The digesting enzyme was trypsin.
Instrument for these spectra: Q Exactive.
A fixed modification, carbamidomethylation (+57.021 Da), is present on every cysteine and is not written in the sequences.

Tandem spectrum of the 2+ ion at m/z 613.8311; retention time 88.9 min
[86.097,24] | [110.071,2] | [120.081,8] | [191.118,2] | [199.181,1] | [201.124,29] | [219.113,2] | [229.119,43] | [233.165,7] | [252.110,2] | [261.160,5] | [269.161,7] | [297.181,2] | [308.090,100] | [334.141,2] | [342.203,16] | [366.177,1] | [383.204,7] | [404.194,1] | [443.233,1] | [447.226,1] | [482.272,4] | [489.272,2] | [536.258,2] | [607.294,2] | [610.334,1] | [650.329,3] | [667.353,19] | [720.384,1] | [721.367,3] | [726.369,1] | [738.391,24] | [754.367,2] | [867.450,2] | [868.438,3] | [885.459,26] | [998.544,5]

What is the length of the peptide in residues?
Residues: 11.

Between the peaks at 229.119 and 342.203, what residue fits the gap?
The residue matching the gap of 113.084 is leucine or isoleucine (L/I), residue mass 113.084.

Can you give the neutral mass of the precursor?
From (m/z − 1.00728) × 2 we get 1225.648 Da.

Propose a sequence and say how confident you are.
1) DLLFAGQVNHL | firm

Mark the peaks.
229.119	b(2)+
201.124	a(2)+
885.459	y(8)+
86.097	imm. L/I
738.391	y(7)+
667.353	y(6)+
342.203	b(3)+
120.081	imm. F
383.204	y(3)+
233.165	internal-LF-CO
269.161	y(2)+
998.544	y(9)+
261.160	internal-LF
482.272	y(4)+
868.438	y(8)-NH3+
721.367	y(7)-NH3+
650.329	y(6)-NH3+
110.071	imm. H
252.110	internal-NH
219.113	internal-FA
489.272	b(4)+
191.118	internal-FA-CO
366.177	y(3)-NH3+
443.233	y(8)++
610.334	y(5)+
404.194	internal-FAGQ

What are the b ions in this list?
b2, b3 and b4.